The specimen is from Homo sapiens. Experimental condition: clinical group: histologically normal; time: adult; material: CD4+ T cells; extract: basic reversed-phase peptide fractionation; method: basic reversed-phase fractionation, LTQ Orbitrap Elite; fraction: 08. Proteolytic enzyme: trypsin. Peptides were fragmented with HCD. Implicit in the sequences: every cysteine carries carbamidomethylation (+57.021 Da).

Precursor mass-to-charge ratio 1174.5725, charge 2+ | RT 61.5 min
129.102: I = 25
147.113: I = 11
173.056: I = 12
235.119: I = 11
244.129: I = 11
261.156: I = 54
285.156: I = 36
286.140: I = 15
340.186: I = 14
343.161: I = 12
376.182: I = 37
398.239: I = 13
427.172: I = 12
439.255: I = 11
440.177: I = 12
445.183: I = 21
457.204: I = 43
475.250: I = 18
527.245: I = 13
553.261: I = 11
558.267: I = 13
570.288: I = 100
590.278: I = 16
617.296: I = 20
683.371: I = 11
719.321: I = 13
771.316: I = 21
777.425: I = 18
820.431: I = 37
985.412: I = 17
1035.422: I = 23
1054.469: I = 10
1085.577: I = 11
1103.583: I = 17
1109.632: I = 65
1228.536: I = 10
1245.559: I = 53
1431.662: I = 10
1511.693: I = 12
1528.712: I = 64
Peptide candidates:
1. [+43.0058]-EIGNLLHPSVPISNDEDVDNK (99%)
Mods: carbamylation on the N-terminus
Formula: C99H158N28O38
Calculated mass: 2347.1292 Da
Share of listed intensity explained: 76%
Species: Homo sapiens
Precursor neutral mass: 2347.130 Da
Matched peaks: 570.288 = b5, 1528.712 = y14, 261.156 = y2, 1245.559 = y11, 457.204 = b4, 376.182 = y3, 820.431 = b7, 285.156 = IGN internal, 129.102 = y1-H2O, 1035.422 = y9, 475.250 = y4, 1103.583 = b10, 590.278 = y5, 286.140 = b2, 527.245 = PISND internal, 398.239 = IGNL internal, 719.321 = y6, 173.056 = b1, 1511.693 = y14-NH3, 440.177 = b4-NH3, 343.161 = b3, 147.113 = y1, 235.119 = HP internal, 1085.577 = b10-H2O, 683.371 = b6, 244.129 = y2-NH3, 553.261 = b5-NH3, 1228.536 = y11-NH3, 1431.662 = y13